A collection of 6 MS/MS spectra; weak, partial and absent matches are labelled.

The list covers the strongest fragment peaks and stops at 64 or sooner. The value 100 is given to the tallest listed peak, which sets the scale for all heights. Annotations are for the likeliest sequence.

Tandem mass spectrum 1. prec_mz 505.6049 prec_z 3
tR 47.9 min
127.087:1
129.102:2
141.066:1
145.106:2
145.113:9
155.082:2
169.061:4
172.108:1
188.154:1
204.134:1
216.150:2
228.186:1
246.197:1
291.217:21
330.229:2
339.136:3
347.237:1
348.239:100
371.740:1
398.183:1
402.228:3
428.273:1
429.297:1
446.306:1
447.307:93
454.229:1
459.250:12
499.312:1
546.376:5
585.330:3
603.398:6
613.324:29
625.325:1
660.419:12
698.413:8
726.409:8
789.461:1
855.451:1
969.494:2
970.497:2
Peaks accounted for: no ion series assigned
Best match: no reliable match

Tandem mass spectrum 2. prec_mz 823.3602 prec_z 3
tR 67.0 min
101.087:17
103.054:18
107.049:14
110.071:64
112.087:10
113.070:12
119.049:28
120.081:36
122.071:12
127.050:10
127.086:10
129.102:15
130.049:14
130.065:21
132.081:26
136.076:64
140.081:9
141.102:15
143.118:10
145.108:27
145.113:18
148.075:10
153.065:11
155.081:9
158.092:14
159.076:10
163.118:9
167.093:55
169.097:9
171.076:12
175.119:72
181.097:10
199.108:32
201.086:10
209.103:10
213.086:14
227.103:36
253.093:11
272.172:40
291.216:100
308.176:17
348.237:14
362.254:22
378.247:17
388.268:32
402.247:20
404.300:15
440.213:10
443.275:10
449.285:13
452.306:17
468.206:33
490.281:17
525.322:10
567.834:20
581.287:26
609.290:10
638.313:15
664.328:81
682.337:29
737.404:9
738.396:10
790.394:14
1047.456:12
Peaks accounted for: no ion series assigned
Best match: unknown

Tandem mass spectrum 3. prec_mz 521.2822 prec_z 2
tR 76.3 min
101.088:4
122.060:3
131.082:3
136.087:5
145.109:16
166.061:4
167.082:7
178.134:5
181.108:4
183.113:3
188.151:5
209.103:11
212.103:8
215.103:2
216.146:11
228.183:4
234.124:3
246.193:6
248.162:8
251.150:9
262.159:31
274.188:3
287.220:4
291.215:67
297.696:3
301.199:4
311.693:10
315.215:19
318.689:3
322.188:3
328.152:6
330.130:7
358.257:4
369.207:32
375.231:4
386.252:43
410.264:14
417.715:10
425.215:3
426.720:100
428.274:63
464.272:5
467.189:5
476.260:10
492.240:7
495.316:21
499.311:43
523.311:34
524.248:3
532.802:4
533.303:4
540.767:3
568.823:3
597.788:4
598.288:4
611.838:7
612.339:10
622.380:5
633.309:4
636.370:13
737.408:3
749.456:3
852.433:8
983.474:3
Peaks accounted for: no ion series assigned
Best match: unknown

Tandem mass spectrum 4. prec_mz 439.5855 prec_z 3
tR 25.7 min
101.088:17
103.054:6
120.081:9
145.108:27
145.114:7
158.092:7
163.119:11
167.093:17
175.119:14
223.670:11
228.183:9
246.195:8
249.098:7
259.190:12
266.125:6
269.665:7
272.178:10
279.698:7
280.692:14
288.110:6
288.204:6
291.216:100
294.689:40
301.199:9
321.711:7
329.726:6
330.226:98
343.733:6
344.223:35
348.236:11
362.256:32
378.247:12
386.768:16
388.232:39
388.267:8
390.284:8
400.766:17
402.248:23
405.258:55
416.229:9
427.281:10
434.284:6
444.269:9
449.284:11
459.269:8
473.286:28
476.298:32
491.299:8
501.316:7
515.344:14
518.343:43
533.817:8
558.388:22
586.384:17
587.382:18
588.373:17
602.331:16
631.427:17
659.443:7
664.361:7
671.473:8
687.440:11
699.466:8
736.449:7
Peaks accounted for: 175.119 = y1, 288.204 = y2, 473.286 = y4, 602.331 = y5, 158.092 = y1-17, 145.108 = intact tag
Best match: (+144.10)-RVLDSEGQLR, 50%

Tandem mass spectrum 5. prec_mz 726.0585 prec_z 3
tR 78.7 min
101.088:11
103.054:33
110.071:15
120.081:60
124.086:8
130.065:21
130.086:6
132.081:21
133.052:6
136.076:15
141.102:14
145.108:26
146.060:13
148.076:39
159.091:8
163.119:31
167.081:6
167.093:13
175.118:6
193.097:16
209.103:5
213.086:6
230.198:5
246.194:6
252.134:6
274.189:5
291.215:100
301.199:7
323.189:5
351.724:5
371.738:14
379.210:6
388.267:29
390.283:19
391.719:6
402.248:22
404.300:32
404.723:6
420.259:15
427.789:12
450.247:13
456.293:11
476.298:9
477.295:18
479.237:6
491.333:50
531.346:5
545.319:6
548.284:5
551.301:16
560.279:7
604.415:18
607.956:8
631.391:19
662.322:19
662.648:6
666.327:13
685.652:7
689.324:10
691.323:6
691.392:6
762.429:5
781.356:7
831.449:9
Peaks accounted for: no ion series assigned
Best match: no reliable match

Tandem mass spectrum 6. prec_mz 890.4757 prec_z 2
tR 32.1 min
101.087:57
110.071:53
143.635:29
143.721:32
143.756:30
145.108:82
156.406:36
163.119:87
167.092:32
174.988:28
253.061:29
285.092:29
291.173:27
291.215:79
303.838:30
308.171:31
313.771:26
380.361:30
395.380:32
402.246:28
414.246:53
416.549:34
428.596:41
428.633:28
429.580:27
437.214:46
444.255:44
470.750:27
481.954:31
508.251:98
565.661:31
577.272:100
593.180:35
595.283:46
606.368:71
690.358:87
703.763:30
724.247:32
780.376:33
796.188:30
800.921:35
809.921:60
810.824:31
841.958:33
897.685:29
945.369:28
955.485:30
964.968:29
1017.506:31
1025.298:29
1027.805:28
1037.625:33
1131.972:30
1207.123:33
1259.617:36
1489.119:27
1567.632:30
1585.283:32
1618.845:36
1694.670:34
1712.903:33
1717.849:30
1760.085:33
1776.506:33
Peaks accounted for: no ion series assigned
Best match: not identified

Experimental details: The analysed material came from Homo sapiens. Experimental condition: material: brain vessel tissue; groups in itraq mix: control and three intracranial aneurysm subgroups (pooled). Cleaved with trypsin. Run on LTQ Orbitrap, fragmented with HCD.